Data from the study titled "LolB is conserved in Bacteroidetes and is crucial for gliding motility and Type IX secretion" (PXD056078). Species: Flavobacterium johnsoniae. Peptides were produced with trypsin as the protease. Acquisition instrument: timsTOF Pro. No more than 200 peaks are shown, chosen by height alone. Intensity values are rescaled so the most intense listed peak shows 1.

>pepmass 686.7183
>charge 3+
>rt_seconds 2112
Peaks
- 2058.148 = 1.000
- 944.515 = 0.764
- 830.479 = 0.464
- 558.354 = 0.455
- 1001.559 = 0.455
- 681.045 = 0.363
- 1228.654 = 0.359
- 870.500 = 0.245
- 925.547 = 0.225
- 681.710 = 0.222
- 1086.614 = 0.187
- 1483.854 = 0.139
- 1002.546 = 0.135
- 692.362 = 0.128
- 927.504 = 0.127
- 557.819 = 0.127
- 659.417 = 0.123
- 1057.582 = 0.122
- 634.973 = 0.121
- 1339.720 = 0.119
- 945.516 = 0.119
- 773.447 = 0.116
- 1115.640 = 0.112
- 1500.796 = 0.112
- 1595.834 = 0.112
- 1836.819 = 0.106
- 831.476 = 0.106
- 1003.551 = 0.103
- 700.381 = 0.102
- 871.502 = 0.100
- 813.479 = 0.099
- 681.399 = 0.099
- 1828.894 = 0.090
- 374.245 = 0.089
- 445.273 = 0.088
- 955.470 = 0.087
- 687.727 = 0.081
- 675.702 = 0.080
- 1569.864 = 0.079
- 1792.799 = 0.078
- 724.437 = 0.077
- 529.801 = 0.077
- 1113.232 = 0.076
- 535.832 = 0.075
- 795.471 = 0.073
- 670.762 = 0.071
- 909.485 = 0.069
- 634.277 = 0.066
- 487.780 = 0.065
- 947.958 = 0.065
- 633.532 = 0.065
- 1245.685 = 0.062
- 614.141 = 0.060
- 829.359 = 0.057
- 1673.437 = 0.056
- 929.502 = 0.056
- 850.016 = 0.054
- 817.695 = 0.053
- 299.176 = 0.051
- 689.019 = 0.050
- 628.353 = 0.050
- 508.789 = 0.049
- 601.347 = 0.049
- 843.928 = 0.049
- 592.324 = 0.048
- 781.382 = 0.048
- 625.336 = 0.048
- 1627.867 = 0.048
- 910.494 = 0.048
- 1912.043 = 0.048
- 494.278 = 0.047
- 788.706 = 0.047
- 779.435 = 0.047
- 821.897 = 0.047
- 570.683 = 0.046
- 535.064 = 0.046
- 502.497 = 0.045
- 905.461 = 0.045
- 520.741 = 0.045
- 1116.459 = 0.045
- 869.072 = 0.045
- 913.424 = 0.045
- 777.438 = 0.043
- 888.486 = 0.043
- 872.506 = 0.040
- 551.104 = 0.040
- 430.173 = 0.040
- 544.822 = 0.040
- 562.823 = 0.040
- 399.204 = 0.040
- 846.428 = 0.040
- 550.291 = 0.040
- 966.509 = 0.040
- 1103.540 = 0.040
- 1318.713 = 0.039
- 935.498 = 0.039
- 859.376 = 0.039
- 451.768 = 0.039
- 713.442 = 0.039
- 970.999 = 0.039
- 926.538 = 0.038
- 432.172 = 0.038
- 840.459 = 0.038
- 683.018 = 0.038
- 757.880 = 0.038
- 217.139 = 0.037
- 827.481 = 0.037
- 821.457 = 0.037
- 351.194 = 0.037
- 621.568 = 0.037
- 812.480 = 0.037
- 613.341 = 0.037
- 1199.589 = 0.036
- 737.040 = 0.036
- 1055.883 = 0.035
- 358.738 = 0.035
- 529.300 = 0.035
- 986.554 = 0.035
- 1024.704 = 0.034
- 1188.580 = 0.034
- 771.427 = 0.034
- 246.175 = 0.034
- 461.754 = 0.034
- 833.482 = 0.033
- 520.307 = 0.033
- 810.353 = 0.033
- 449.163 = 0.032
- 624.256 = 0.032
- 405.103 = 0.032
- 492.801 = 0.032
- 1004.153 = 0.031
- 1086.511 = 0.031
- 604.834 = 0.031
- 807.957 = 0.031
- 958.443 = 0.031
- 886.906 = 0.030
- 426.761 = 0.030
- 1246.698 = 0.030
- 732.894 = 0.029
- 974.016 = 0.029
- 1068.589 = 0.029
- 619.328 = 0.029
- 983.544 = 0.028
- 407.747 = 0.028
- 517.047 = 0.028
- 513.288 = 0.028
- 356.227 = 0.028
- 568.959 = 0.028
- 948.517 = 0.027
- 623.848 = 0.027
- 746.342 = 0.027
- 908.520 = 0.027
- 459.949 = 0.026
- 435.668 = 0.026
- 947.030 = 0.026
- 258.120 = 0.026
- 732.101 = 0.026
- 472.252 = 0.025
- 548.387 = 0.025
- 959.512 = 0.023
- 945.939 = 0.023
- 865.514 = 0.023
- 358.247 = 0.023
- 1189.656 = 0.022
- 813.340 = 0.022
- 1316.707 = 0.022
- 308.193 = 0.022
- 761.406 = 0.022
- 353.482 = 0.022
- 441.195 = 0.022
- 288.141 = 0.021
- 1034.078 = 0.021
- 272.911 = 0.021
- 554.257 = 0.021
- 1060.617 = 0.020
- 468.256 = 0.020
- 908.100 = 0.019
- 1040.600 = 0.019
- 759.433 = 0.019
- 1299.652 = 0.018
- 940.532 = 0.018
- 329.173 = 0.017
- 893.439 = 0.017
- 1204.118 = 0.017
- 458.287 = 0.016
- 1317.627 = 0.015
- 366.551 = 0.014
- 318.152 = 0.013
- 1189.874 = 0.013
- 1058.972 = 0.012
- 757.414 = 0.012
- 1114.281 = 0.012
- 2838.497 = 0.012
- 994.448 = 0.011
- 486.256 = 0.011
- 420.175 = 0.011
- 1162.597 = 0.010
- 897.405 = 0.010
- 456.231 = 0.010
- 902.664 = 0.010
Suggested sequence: KKGDTVLAGMINGNTIAQVK
ID confidence: firm
Molecular formula: C88H156N26O28S; Calculated mass: 2057.1303 Da; Explained intensity: 46%; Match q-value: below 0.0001; Protein: P-type Zn(2+) transporter (SAMN05444388_104240, A0A1M5MP94); Neutral mass: 2057.133 Da
Assigned peaks: 356.227 y3-H2O, 374.245 y3, 445.273 y4, 520.307 y10-H2O++, 529.300 y10++, 557.819 b11++, 558.354 y5, 659.417 y6, 681.045 prec-NH3+++, 700.381 b14++, 724.437 b7-H2O, 773.447 y7, 795.471 b8-H2O, 812.480 y8-H2O, 813.479 b8, 830.479 y8, 831.476 y8 iso1, 870.500 b9, 871.502 b9 iso1, 872.506 b9 iso2, 927.504 y9-NH3, 944.515 y9, 945.516 y9 iso1, 983.544 b10-H2O, 1001.559 b10, 1057.582 y10, 1228.654 b12, 1245.685 y12, 1246.698 y12 iso1, 1299.652 y13-NH3, 1316.707 y13, 1500.796 b15, 1595.834 b16-H2O, 1912.043 b19, 2058.148 prec